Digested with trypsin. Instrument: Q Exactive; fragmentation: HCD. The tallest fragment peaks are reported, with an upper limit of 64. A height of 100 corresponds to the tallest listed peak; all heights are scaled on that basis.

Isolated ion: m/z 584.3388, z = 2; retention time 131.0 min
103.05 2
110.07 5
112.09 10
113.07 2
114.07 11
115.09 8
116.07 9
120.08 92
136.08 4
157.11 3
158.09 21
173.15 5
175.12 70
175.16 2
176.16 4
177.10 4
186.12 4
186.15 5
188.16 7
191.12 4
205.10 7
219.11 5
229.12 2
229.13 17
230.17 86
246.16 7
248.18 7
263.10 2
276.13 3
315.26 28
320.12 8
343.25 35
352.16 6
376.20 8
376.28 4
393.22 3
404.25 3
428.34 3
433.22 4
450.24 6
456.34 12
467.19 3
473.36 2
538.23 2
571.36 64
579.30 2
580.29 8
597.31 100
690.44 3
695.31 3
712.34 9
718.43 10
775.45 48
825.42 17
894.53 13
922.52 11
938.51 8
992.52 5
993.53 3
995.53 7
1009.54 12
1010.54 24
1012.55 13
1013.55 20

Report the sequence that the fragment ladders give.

The precursor ion at m/z 584.3388 carries charge 2+, so its neutral mass is 1166.663 Da.

y ladder from the C-terminus, baseline water + proton = 19.018:
y1 175.12: +156.10 = R
y2 246.16: +71.04 = A
y3 393.22: +147.06 = F
y4 450.24: +57.02 = G
y5 597.31: +147.07 = F
y6 712.34: +115.03 = D
y7 825.42: +113.08 = L/I
End of the y ladder to MH+: 342.25 = L/I with the terminal +229.16

b series, N-terminal end first, starting from the mass of a proton (1.007):
b1 343.25: +342.24 = L/I with the terminal +229.16
b2 456.34: +113.09 = L/I
b3 571.36: +115.02 = D
b4 718.43: +147.07 = F
b5 775.45: +57.02 = G
b6 922.52: +147.07 = F
What remains between the final b ion and the whole peptide (MH+, less water)? 227.14 = a gap that fits A + R, or L/I + N, or Q + V (order open)

The matching peptide is [TMT6plex]-IIDFGFAR; 1166.665 Da is its calculated mass. The ladders do not distinguish L from I.

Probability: 0.99
What each peak is: 112.09 imm. R-NH3 | 120.08 imm. F | 157.11 y1-H2O | 158.09 y1-NH3 | 175.12 y1 | 177.10 int FG-CO | 191.12 int FA-CO | 205.10 int FG | 219.11 int FA | 229.12 int ID | 229.13 y2-NH3 | 230.17 tag ion | 246.16 y2 | 263.10 int DF | 276.13 int GFA | 315.26 a1 | 320.12 int DFG | 343.25 b1 | 352.16 int FGF | 376.20 y3-NH3 | 393.22 y3 | 428.34 a2 | 433.22 y4-NH3 | 450.24 y4 | 456.34 b2 | 467.19 int DFGF | 571.36 b3 | 580.29 y5-NH3 | 597.31 y5 | 690.44 a4 | 695.31 y6-NH3 | 712.34 y6 | 718.43 b4 | 775.45 b5 | 825.42 y7 | 894.53 a6 | 922.52 b6